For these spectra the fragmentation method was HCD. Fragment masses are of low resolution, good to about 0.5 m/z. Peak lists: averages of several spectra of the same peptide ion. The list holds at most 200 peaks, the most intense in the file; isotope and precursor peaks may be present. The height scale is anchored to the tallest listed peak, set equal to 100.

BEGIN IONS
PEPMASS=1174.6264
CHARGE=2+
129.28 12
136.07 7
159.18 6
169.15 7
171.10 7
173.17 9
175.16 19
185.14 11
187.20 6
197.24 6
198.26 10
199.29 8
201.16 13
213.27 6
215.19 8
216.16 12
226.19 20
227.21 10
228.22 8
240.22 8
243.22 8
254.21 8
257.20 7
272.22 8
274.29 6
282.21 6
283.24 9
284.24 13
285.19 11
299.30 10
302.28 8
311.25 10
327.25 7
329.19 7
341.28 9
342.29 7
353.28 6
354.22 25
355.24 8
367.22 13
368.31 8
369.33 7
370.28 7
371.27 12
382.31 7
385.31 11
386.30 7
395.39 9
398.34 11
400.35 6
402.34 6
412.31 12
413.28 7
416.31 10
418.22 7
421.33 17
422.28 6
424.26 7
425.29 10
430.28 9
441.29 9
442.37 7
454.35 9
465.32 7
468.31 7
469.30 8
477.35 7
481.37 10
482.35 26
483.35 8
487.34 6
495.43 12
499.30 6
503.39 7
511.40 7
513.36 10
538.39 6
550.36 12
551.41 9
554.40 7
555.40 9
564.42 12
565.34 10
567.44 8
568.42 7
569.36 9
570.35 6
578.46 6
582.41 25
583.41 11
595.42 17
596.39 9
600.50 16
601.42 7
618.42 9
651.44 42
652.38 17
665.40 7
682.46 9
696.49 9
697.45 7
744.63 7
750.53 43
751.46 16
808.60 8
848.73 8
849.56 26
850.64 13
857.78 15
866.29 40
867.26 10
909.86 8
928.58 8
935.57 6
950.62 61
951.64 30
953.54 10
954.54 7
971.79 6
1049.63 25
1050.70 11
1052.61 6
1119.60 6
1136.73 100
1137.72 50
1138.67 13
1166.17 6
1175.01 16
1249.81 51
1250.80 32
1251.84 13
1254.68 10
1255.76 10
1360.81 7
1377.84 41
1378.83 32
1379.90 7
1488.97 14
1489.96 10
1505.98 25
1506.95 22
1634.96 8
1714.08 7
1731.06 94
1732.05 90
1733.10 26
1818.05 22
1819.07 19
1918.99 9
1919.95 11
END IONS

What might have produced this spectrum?
GASLTTSPQQQISVTVVTEFVR [99%]

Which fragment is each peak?
129.28,b2
175.16,y1
198.26,b3-H2O
216.16,b3
257.20,y2-NH3
274.29,y2
311.25,b4-H2O
329.19,b4
402.34,a5
412.31,b5-H2O
421.33,y3
422.28,y3 13C
430.28,b5
503.39,a6
513.36,b6-H2O
550.36,y4
618.42,b7
651.44,y5
652.38,y5 13C
750.53,y6
751.46,y6 13C
849.56,y7
850.64,y7 13C
866.29,y15++
909.86,y16++
950.62,y8
951.64,y8 13C
953.54,b10-H2O
1049.63,y9
1050.70,y9 13C
1119.60,y10-NH3
1136.73,y10
1137.72,y10 13C
1249.81,y11
1250.80,y11 13C
1360.81,y12-NH3
1377.84,y12
1378.83,y12 13C
1505.98,y13
1506.95,y13 13C
1714.08,y15-NH3
1731.06,y15
1732.05,y15 13C
1818.05,y16
1819.07,y16 13C
1918.99,y17
1919.95,y17 13C

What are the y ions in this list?
y1, y2, y3, y4, y5, y6, y7, y8, y9, y10, y11, y12, y13, y15, y16 and y17.

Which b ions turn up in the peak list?
b2, b3, b4, b5 and b7.

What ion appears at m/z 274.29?
For m/z 274.29, the assignment is y2: the last 2 residues (VR), charge 1+.